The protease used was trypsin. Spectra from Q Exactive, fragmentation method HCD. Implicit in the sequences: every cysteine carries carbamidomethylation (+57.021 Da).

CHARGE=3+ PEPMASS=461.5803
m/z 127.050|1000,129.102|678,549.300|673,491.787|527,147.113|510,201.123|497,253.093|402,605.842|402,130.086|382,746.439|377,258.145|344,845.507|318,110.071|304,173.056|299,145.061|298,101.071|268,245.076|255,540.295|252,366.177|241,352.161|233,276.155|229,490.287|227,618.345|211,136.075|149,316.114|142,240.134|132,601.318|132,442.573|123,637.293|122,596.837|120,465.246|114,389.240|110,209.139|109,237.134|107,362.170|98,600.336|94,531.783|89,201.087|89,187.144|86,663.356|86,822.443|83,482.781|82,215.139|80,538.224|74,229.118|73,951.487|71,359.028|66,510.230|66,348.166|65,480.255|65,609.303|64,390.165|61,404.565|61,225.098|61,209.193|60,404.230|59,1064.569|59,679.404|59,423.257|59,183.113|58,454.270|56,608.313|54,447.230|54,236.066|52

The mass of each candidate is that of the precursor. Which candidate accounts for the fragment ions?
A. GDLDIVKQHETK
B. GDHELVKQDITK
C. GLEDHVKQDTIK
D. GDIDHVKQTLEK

Choose D, GDIDHVKQTLEK. How many b and y ions does each candidate match? 6 for A, 4 for B, 2 for C and 16 for D.

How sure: confident
Fragment matches: 147.113 = y1; 276.155 = y2; 389.240 = y3; 490.287 = y4; 618.345 = y5; 746.439 = y6; 845.507 = y7; 423.257 = y7++; 491.787 = y8++; 549.300 = y9++; 605.842 = y10++; 404.230 = y10+++; 663.356 = y11++; 442.573 = y11+++; 173.056 = b2; 538.224 = b5; 637.293 = b6; 447.230 = b8++; 129.102 = y1-H2O; 130.086 = y1-NH3; 237.134 = y4-NH3++; 600.336 = y5-H2O; 601.318 = y5-NH3; 482.781 = y8-H2O++; 540.295 = y9-H2O++; 596.837 = y10-H2O++; 145.061 = a2; 258.145 = a3; 510.230 = a5; 187.144 = int. TL-CO; 201.123 = int. DI-CO; 215.139 = int. TL; 225.098 = int. DH-CO; 229.118 = int. DI; 253.093 = int. DH; 352.161 = int. DHV; 366.177 = int. IDH; 465.246 = int. IDHV; 480.255 = int. DHVK; 101.071 = imm(Q); 110.071 = imm(H); 404.565 = y10+++ M+1